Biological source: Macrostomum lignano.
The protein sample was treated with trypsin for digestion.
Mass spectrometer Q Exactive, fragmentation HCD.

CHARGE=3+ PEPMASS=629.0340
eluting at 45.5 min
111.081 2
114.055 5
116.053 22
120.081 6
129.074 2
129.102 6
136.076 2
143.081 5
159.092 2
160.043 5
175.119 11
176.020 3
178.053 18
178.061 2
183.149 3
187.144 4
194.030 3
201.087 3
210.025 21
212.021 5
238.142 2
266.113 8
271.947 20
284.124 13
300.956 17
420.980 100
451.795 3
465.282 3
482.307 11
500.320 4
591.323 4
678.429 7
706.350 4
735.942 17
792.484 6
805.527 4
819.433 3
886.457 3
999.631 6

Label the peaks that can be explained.
- 175.119: y1
- 482.307: y4
- 805.527: y7
- 451.795: y8 2+
- 999.631: y9
- 500.320: y9 2+
- 678.429: y12 2+
- 735.942: y13 2+
- 792.484: y14 2+
- 114.055: b1
- 201.087: b2
- 886.457: b8
- 465.282: y4-NH3
- 284.124: b3-H2O

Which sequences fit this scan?
(ac)-ASTLDSIRPPPILPPLR, probability 0.99

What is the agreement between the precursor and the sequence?
Expected m/z 629.0350; deviation -1.6 ppm.

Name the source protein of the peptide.
Calmodulin (A0A1I8IWE3), residues 107 to 123 (other genes whose proteins hold it: 3).

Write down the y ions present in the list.
y1, y4, y7, y8, y9, y12, y13 and y14.